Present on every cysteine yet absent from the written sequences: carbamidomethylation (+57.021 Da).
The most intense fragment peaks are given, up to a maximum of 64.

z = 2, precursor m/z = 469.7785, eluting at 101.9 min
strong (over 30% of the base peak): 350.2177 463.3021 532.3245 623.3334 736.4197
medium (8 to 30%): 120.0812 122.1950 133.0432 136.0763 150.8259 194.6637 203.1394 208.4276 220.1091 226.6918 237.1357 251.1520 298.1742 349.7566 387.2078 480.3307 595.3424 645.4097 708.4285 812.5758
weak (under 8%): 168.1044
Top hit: VHLLCLLA
How sure: near certain
Modified residues: only the fixed ones; Formula: C43H75N11O10S; Error: +0.6 ppm; Bond coverage: 5 of 7; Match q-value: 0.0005; Protein match: DNA repair protein complementing XP-C cells (XPC, Q01831); Position in protein: 208-215; Observed mass: 937.542 Da; Specificity: one end was not made by the enzyme; Order not fixed by the main ion series: V1-H2, L7-A8
Peaks accounted for: 133.04 -> Imm-C(cam) | 203.14 -> y2 | 237.14 -> b2 | 251.15 -> internal HL | 350.22 -> b3 | 387.21 -> internal LLC | 463.30 -> b4 | 595.34 -> a5 | 623.33 -> b5 | 736.42 -> b6

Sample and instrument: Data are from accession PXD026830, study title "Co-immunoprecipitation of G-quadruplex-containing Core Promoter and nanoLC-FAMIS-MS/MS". Organism of origin: Homo sapiens. Sample conditions: strain: HEK293T; material: nuclear extract; extract: pull-down with biotinylated G4-containing core promoter DNA; treatment: vehicle (DMSO). Protease for the digest: trypsin. For these measurements the instrument was Orbitrap Exploris 480 and fragmentation was done by HCD.